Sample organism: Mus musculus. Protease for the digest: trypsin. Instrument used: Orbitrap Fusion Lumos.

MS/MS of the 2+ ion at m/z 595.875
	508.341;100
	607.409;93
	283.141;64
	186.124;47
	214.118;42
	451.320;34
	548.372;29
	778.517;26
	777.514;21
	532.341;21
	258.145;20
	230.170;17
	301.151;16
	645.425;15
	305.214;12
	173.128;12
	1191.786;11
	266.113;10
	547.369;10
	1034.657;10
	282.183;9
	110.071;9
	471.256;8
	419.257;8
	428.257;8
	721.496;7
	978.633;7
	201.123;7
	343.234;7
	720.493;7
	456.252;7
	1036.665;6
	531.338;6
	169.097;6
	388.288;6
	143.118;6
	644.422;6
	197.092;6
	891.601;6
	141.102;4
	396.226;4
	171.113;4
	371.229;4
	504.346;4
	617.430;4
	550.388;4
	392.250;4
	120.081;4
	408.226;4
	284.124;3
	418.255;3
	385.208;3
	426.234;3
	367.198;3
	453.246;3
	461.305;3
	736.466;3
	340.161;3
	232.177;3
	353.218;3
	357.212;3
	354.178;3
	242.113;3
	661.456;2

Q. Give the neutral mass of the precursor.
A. Subtract 1.00728 from the m/z and multiply the result by 2: 1189.735 Da.

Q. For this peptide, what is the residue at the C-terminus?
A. K = lysine.

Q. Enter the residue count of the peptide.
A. Peptide length = 9 residues.

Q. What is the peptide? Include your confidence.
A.
1. NVSIGIVGK[TMTpro] (99%)

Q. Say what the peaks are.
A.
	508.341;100 y(2)
	607.409;93 y(3)
	283.141;64 b(3)-H2O
	186.124;47 a(2)
	214.118;42 b(2)
	451.320;34 y(1)
	548.372;29 unknown
	778.517;26 unknown
	777.514;21 y(5)
	532.341;21 unknown
	258.145;20 int SIG
	230.170;17 unknown
	301.151;16 b(3)
	645.425;15 unknown
	305.214;12 intact tag
	173.128;12 int SI-CO
	1191.786;11 unknown
	266.113;10 unknown
	547.369;10 unknown
	1034.657;10 unknown
	282.183;9 unknown
	110.071;9 unknown
	471.256;8 b(5)
	419.257;8 unknown
	428.257;8 unknown
	721.496;7 unknown
	978.633;7 unknown
	201.123;7 int SI
	343.234;7 unknown
	720.493;7 y(4)
	456.252;7 unknown
	1036.665;6 unknown
	531.338;6 unknown
	169.097;6 unknown
	388.288;6 unknown
	143.118;6 int IG-CO
	644.422;6 unknown
	197.092;6 b(2)-NH3
	891.601;6 unknown
	141.102;4 unknown
	396.226;4 b(4)-H2O
	171.113;4 int IG
	371.229;4 int SIGI
	504.346;4 unknown
	617.430;4 unknown
	550.388;4 unknown
	392.250;4 unknown
	120.081;4 unknown
	408.226;4 unknown
	284.124;3 b(3)-NH3
	418.255;3 unknown
	385.208;3 unknown
	426.234;3 unknown
	367.198;3 unknown
	453.246;3 b(5)-H2O
	461.305;3 unknown
	736.466;3 unknown
	340.161;3 unknown
	232.177;3 unknown
	353.218;3 unknown
	357.212;3 int VSIG
	354.178;3 unknown
	242.113;3 unknown
	661.456;2 unknown